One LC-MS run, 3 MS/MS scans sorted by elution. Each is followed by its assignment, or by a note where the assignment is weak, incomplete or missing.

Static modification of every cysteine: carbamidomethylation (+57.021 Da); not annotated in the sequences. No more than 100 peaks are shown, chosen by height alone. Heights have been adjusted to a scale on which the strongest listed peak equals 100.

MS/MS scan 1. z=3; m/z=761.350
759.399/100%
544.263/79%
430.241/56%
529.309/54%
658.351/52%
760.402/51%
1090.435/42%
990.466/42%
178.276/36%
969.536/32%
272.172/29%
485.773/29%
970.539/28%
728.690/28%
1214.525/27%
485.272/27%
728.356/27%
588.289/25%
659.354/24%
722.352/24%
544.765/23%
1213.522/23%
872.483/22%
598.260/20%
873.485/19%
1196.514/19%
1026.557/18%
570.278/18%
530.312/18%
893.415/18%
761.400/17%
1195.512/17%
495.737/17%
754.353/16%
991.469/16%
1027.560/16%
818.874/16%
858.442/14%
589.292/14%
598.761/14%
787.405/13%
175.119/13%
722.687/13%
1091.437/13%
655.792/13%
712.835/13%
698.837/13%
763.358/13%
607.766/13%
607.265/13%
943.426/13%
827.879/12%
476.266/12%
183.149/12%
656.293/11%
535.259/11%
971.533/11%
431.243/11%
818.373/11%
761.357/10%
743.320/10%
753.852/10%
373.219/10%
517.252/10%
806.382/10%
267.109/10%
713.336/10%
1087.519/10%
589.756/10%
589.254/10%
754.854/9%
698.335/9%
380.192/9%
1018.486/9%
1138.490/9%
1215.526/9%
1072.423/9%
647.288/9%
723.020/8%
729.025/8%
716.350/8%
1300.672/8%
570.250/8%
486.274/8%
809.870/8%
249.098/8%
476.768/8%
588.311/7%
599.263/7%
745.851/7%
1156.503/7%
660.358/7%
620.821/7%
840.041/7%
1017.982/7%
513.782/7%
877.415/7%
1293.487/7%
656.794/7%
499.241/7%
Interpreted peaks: y1 (175.119), y2 (272.172), y3 (373.219), y4 (430.241), y5 (529.309), y6 (658.351), y7 (759.399), y8 (872.483), y9 (969.536), y9 2+ (485.272), y10 (1026.557), y10 2+ (513.782), b2 (267.109), b3 (380.192), b4 (517.252), b5 (588.289), b8 (943.426), y9-H2O 2+ (476.266), b2-H2O (249.098), b4-H2O (499.241), b5-H2O (570.278), b11-H3PO4 (1156.503), b12-H3PO4 (1213.522), b12-H2O (1293.487), b12-H3PO4 2+ (607.265), b13-H3PO4 2+ (655.792), y4 isotope (431.243), y9-H2O 2+ isotope (476.768), y9 2+ isotope (485.773), y9 2+ 2nd isotope (486.274), y5 isotope (530.312), b5 isotope (589.292), b12-H3PO4 2+ isotope (607.766), b13-H3PO4 2+ isotope (656.293), b13-H3PO4 2+ 2nd isotope (656.794), y6 isotope (659.354), y6 2nd isotope (660.358), y7 isotope (760.402), y7 2nd isotope (761.400), y8 isotope (873.485), y9 isotope (970.539), y10 isotope (1027.560), b12-H3PO4 isotope (1214.525), b12-H3PO4 2nd isotope (1215.526)
Assignment: EHLHAPEEGS[Phospho]SGPLTEVGTPR isolated at M+2 (0.70); or EHLHAPEEGSS[Phospho]GPLTEVGTPR isolated at M+2 (0.30)

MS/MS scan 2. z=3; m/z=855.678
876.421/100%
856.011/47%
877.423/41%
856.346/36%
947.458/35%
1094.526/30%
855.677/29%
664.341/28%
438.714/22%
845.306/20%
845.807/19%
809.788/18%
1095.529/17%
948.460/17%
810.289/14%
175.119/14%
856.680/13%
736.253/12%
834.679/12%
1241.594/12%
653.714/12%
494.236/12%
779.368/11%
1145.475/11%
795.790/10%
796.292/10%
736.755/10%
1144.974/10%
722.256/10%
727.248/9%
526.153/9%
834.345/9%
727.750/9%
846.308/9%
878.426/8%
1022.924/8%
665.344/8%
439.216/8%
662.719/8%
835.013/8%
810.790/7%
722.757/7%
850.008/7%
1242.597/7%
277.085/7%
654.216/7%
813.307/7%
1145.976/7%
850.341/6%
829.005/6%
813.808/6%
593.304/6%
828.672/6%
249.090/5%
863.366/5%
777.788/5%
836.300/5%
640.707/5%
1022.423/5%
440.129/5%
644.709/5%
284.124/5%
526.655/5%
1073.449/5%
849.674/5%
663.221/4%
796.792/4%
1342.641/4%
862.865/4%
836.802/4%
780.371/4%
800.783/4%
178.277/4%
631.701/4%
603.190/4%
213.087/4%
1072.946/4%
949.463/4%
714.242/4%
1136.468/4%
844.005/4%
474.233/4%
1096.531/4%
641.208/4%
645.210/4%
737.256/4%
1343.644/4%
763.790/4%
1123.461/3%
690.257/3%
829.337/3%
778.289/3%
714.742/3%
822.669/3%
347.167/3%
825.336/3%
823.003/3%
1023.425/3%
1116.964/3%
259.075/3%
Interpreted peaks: y1 (175.119), y3 (347.167), y4 (494.236), y5 (593.304), y6 (664.341), y7 (779.368), y8 (876.421), y8 2+ (438.714), y9 (947.458), y9 2+ (474.233), y10 (1094.526), y11 (1241.594), y12 (1342.641), y19 2+ (1022.423), y20 2+ (1072.946), y22 2+ (1144.974), b2 (277.085), b2-CH4SO (213.087), b2-H2O (259.075), a2 (249.090), precursor-CH4SO 3+ (834.345), precursor-H2O 3+ (849.674), precursor 3+ (855.677), internal-APD (284.124), y8 2+ isotope (439.216), y6 isotope (665.344), y7 isotope (780.371), precursor-CH4SO 3+ isotope (834.679), precursor-CH4SO 3+ 2nd isotope (835.013), precursor-H2O 3+ isotope (850.008), precursor-H2O 3+ 2nd isotope (850.341), precursor 3+ isotope (856.011), precursor 3+ 2nd isotope (856.346), precursor 3+ 3rd isotope (856.680), y8 isotope (877.423), y8 2nd isotope (878.426), y9 isotope (948.460), y9 2nd isotope (949.463), y19 2+ isotope (1022.924), y19 2+ 2nd isotope (1023.425), y20 2+ isotope (1073.449), y10 isotope (1095.529), y10 2nd isotope (1096.531), y22 2+ isotope (1145.475), y22 2+ 2nd isotope (1145.976), y11 isotope (1242.597), y12 isotope (1343.644)
Assignment: M[Oxidation]EGSTGFDGDATTFFAPDAVFGDR and a calcium ion in place of two protons (+37.947 Da), position not fixed by the fragments (0.90)

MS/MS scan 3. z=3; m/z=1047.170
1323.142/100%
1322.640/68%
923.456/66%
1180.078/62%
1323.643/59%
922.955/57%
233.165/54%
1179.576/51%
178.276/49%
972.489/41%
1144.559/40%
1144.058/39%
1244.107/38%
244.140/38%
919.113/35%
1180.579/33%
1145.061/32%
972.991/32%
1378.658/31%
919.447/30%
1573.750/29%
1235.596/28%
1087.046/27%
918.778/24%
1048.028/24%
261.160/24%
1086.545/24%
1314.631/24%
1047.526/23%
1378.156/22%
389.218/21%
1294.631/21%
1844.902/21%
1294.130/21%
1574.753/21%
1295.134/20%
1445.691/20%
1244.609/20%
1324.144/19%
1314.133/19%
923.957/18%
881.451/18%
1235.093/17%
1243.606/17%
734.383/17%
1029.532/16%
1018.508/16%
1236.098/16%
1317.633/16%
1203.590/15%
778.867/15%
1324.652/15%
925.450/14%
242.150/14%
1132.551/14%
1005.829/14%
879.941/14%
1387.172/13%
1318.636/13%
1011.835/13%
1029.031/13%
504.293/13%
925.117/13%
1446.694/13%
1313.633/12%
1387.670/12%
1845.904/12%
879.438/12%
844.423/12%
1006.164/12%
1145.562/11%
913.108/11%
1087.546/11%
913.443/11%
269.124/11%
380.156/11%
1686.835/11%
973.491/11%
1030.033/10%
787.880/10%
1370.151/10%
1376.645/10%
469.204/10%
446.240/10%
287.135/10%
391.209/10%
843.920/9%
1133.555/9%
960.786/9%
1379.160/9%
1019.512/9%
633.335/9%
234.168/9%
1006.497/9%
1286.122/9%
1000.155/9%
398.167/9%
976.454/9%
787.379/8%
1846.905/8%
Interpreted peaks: b2 (261.160), b3 (389.218), b4 (446.240), a2 (233.165), a2 isotope (234.168)
Assignment: FLQGTQADDLVSAIQQNANH[Oxidation]FTELFCR (0.30); or anything else (0.70)

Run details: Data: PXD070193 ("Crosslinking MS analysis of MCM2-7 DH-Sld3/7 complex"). The sample was taken from Saccharomyces cerevisiae. BS3-crosslinked complex, glycerol gradient purified, acetone precipitated, reduced, alkylated, LysC/trypsin digested, C18 StageTip desalted, Superdex 30 SEC fractionated; nanoLC-MS/MS on Orbitrap Fusion Lumos. The sample: run type: fraction series; material: purified MCM2-7 double hexamer-Sld3/Sld7 protein complex; treatment: BS3 crosslinking; dose: 5 mM BS3; extract: tryptic peptides, size exclusion enriched crosslinked peptides; fraction: SEC fraction 8. Protease for the digest: trypsin. Instrument | Orbitrap Fusion Lumos.